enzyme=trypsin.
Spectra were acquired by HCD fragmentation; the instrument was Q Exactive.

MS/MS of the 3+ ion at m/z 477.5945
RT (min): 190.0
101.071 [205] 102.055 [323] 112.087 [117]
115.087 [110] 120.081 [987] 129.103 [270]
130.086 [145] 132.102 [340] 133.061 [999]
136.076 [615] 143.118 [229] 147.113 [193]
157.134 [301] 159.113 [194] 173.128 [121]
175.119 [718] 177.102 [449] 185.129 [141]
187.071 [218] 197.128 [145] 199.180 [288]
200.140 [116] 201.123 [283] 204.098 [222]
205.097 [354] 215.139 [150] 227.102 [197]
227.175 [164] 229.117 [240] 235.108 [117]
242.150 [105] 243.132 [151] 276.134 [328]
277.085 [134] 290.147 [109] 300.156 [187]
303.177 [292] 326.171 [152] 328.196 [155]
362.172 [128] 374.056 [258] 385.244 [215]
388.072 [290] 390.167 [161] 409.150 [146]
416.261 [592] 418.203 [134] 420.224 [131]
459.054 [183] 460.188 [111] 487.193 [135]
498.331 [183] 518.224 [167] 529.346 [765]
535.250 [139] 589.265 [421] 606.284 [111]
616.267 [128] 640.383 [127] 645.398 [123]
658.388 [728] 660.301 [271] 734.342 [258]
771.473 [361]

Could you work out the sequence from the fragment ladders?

From precursor m/z 477.5945 and charge 3+, the neutral mass comes to 1429.762 Da.

In the y series, reading runs from the C-terminus and begins at water plus a proton (19.018):
y1 175.119: +156.101 = R
y2 303.177: +128.058 = Q
y3 416.261: +113.084 = L/I
y4 529.346: +113.085 = L/I
y5 658.388: +129.042 = E
y6 771.473: +113.085 = L/I
Intact peptide (MH+) less the final y ion: 659.30 = a gap (residues unknown)

b series, N-terminal end first, starting from the mass of a proton (1.007):
b2 277.085: +276.078 = possibly E + M(+15.99) (order not shown)
b3 390.167: +113.082 = L/I
b4 518.224: +128.057 = Q
b5 589.265: +71.041 = A
b6 660.301: +71.036 = A

Result: [gap 276.078]LQAALELLQR, incomplete where a mass is shown. L is written for L/I.

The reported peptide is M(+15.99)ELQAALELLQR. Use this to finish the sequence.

M(+15.99)E weighs 276.078, for the gap of 276.078.
Calculated mass 1429.760 Da; observed 1429.762 Da.

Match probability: 99%
Peak labels: 101.071 = immonium Q, 102.055 = immonium E, 112.087 = immonium R-NH3, 175.119 = y1, 277.085 = b2, 303.177 = y2, 326.171 = b3-CH4SO, 362.172 = a3, 390.167 = b3, 416.261 = y3, 518.224 = b4, 529.346 = y4, 589.265 = b5, 640.383 = y5-H2O, 658.388 = y5, 660.301 = b6, 771.473 = y6